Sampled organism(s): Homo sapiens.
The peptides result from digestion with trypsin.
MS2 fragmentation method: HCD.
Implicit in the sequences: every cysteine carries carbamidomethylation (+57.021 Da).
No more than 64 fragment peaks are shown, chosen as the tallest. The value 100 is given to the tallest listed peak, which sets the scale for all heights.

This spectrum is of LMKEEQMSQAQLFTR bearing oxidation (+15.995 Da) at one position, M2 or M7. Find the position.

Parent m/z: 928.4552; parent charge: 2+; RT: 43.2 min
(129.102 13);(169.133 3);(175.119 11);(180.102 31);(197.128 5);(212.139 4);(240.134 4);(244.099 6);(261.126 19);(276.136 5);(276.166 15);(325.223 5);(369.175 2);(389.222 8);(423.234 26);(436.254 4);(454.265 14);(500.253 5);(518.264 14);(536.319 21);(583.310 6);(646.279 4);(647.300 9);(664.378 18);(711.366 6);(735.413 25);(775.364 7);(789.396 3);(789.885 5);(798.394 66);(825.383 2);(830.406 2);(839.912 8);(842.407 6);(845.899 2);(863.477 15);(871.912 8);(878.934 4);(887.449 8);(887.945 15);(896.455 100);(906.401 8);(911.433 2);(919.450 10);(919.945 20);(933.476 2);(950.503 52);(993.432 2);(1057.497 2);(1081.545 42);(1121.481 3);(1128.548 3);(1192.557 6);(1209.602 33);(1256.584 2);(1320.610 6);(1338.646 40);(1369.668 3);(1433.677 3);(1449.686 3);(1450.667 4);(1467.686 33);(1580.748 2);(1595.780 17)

M2, not M7, is consistent with y13²⁺ at 798.394, y9 at 1081.545 and y11 at 1338.646. M2 is the site: LM[+15.9949]KEEQMSQAQLFTR.

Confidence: high, 99%
Marked peaks:
| m/z | ion |
|---|---|
| 175.119 | y1 |
| 276.166 | y2 |
| 423.234 | y3 |
| 536.319 | y4 |
| 664.378 | y5 |
| 735.413 | y6 |
| 863.477 | y7 |
| 950.503 | y8 |
| 1081.545 | y9 |
| 1209.602 | y10 |
| 1338.646 | y11 |
| 1467.686 | y12 |
| 1595.780 | y13 |
| 798.394 | y13²⁺ |
| 871.912 | y14²⁺ |
| 261.126 | b2 |
| 389.222 | b3 |
| 518.264 | b4 |
| 647.300 | b5 |
| 775.364 | b6 |
| 906.401 | b7 |
| 993.432 | b8 |
| 1433.677 | b12 |
| 1580.748 | b13 |
| 933.476 | y8-NH3 |
| 1449.686 | y12-H2O |
| 1450.667 | y12-NH3 |
| 789.396 | y13-H2O²⁺ |
| 789.885 | y13-NH3²⁺ |
| 839.912 | y14-CH4SO²⁺ |
| 197.128 | b2-CH4SO |
| 325.223 | b3-CH4SO |
| 454.265 | b4-CH4SO |
| 500.253 | b4-H2O |
| 583.310 | b5-CH4SO |
| 711.366 | b6-CH4SO |
| 842.407 | b7-CH4SO |
| 1057.497 | b9-CH4SO |
| 1256.584 | b11-CH4SO |
| 1369.668 | b12-CH4SO |
| 896.455 | parent-CH4SO²⁺ |
| 919.450 | parent-H2O²⁺ |
| 919.945 | parent-NH3²⁺ |
| 276.136 | internal M[+15.9949]K |